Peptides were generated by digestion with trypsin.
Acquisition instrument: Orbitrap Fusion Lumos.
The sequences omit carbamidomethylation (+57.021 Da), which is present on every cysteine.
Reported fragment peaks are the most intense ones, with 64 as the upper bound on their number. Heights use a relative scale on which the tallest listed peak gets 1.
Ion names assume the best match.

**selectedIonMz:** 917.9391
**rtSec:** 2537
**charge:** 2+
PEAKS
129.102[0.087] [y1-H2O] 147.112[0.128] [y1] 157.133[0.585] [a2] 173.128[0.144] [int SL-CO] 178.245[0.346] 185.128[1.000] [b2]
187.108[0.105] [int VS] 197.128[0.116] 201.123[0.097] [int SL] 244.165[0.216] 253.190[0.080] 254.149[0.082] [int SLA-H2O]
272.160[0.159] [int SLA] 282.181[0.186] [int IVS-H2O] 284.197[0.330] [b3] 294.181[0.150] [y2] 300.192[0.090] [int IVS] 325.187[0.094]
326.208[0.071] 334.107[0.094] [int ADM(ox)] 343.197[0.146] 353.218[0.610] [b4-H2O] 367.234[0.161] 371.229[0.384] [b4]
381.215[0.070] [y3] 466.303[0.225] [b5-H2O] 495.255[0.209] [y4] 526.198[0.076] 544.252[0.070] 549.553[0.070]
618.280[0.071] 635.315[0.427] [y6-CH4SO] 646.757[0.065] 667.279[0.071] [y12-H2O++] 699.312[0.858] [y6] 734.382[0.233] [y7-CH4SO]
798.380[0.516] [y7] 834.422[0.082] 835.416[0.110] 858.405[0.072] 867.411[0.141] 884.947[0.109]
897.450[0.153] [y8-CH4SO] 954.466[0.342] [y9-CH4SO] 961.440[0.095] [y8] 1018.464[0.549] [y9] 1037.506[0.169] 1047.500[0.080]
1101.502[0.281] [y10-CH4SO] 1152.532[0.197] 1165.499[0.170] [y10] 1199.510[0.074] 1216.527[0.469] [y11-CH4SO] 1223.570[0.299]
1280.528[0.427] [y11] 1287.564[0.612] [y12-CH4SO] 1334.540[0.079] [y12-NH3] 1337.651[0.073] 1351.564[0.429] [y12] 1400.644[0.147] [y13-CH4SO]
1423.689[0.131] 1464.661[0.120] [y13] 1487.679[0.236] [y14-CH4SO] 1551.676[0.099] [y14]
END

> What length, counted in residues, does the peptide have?
17 amino acid residues.

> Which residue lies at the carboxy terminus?
Lysine (K).

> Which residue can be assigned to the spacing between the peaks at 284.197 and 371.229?
Peak-to-peak difference 87.032; matches serine (S), residue mass 87.032.

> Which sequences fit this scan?
AIVSLADM(ox)GYVGM(ox)NSFK
Estimated confidence: 99%
Other candidates: none

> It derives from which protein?
Cell surface protein (CUC04_01265, A0A2G9IEI3), residues 825 to 841.

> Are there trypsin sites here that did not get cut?
No missed sites.

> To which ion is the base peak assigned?
At m/z 185.128 the ion is b2, which denotes the first 2 residues (AI), charge 1+.